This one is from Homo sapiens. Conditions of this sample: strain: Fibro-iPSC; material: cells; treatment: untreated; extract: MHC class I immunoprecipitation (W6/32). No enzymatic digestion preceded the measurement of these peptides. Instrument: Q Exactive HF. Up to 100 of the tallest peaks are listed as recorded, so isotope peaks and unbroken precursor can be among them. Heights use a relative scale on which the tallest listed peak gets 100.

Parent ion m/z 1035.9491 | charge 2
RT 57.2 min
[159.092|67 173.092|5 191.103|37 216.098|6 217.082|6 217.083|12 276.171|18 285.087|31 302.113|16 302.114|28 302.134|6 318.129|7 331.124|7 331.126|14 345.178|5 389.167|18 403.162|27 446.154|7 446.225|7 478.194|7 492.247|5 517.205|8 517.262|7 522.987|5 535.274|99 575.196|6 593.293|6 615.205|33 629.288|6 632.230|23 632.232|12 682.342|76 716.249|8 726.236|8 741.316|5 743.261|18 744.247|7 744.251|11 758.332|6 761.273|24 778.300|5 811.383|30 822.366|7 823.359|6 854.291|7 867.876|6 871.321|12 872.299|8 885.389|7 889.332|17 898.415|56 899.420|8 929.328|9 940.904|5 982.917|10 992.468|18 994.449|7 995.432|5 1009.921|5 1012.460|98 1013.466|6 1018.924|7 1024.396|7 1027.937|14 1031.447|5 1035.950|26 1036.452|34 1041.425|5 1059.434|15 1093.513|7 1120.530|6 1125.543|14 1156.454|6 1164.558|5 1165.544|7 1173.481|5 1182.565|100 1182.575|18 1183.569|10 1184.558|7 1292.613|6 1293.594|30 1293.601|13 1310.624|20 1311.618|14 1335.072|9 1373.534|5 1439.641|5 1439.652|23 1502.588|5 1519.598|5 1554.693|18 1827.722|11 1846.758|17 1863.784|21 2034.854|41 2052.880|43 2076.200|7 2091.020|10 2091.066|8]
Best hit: WDTNDEQGLNSEFKSETA
Reliability: near certain
Molecular formula: C87H127N23O36 | Calculated monoisotopic mass: 2069.8814 Da | Error: +1.1 ppm | Cleavages seen: 13 of 17 | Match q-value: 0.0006 | Protein: YLP motif-containing protein 1 (YLPM1, P49750) | Position in protein: 1583-1600 | Species: Homo sapiens | Observed mass: 2069.884 Da
Fragment matches: 1182.565 y11, 535.274 y5, 1012.460 y9, 682.342 y6, 159.092 imm(W), 898.415 y8, 191.103 y2, 1036.452 precursor^2 isotope, 615.205 b5-NH3, 1293.594 y12-NH3, 811.383 y7, 403.162 b3, 1035.950 precursor^2, 761.273 b6, 1863.784 b16-NH3, 1310.624 y12, 1554.693 y14, 276.171 internal FK, 389.167 y4-H2O, 743.261 b6-H2O, 889.332 b7, 302.113 b2, 1059.434 b9, 1311.618 y12 isotope, 1125.543 y10, 871.321 b7-H2O, 632.232 b5, 982.917 b17-NH3^2, 1183.569 y11 isotope, 929.328 b8-NH3, 517.205 b4, 872.299 b7-NH3, 899.420 y8 isotope, 1165.544 y11-NH3, 446.225 internal KSET, 331.124 internal DTN, 885.389 y16^2, 446.154 internal DTND, 318.129 internal SET, 744.247 b6-NH3, 517.262 y5-H2O, 478.194 internal NSEF, 994.449 y9-H2O, 1292.613 y12-H2O, 302.134 y3-H2O, 217.082 internal DT, 1156.454 b10-NH3, 216.098 internal TN, 1013.466 y9 isotope, 1041.425 b9-H2O, 1164.558 y11-H2O, 1031.447 a9, 1173.481 b10, 995.432 y9-NH3, 1519.598 b13-NH3, 940.904 b16^2, 173.092 y2-H2O, 492.247 internal SEFK, 345.178 internal KSE